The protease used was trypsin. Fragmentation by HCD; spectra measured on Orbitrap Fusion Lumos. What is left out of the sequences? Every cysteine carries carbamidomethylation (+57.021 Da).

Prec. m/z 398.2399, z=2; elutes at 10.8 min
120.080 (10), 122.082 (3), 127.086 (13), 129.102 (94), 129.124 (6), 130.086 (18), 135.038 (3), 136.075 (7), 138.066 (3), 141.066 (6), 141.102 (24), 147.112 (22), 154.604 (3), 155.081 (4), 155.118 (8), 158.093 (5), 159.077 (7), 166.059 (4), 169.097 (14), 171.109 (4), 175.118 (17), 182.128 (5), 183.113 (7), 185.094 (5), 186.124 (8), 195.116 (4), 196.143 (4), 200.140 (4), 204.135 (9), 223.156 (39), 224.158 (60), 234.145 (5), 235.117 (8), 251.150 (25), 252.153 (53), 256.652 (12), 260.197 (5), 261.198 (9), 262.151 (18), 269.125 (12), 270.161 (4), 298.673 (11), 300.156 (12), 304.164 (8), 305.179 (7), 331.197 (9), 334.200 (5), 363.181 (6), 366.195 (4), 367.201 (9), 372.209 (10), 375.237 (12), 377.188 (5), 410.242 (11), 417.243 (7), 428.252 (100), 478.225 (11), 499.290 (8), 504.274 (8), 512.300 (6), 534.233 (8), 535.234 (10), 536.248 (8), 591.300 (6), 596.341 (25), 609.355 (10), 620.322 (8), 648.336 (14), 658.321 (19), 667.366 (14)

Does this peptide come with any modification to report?
No, none to report.

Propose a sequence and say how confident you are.
KAPAPPSK
Conf.: 99%

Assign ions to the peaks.
y1 +K	147.11
y2 +S	234.15
y3 +P	331.20
y4 +P	428.25
y5 +A	499.29
y6 +P	596.34
y6++	298.67
y7 +A	667.37
b2 +KA	200.14
y1-H2O	129.10
y1-NH3	130.09
y4-H2O	410.24
b2-H2O	182.13
b2-NH3	183.11

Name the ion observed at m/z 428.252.
m/z: 428.252 | Ion: y4 | Description: the last 4 residues (PPSK), charge 1+

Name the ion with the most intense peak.
m/z 428.252 is due to y4, that is, the last 4 residues (PPSK), charge 1+.

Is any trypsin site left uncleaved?
Yes: after K1 (1 in all).